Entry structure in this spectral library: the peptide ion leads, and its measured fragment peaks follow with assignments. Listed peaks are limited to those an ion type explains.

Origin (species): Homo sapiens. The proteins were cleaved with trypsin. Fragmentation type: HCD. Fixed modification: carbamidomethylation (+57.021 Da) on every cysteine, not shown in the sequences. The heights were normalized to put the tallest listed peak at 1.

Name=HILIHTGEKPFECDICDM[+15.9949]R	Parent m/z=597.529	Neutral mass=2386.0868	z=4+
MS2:
  175.119; 0.30 <y1>
  199.180; 0.22 <internal-IL-CO>
  223.155; 1.00 <a2>
  227.175; 0.10 <internal-IL>
  251.150; 0.82 <b2>
  258.157; 0.93 <b7³⁺>
  276.064; 0.11 <internal-CD>
  307.692; 0.27 <b5²⁺>
  322.154; 0.64 <y2>
  346.222; 0.41 <b3-H2O>
  358.213; 0.23 <b6²⁺>
  364.233; 0.51 <b3>
  373.181; 0.12 <y3-CH4SO>
  451.250; 0.10 <b8²⁺>
  477.318; 0.73 <b4>
  533.216; 0.78 <y4-CH4SO>
  559.940; 0.39 <b14³⁺>
  581.530; 0.19 <precursor-CH4SO⁴⁺>
  581.779; 0.21 <precursor-CH4SO⁴⁺ 13C>
  593.023; 0.54 <precursor-H2O⁴⁺>
  593.276; 0.40 <precursor-NH3⁴⁺>
  710.295; 0.31 <y5>
  738.326; 0.22 <b18³⁺>
  761.324; 0.23 <y6-CH4SO>
  825.322; 0.22 <y6>
  839.400; 0.27 <b14²⁺>
  887.370; 0.11 <y14²⁺>
  901.487; 0.11 <b8>
  985.356; 0.12 <y7>
  1294.516; 0.19 <y10-CH4SO>
  1358.514; 0.20 <y10>
Estimated confidence: 0.99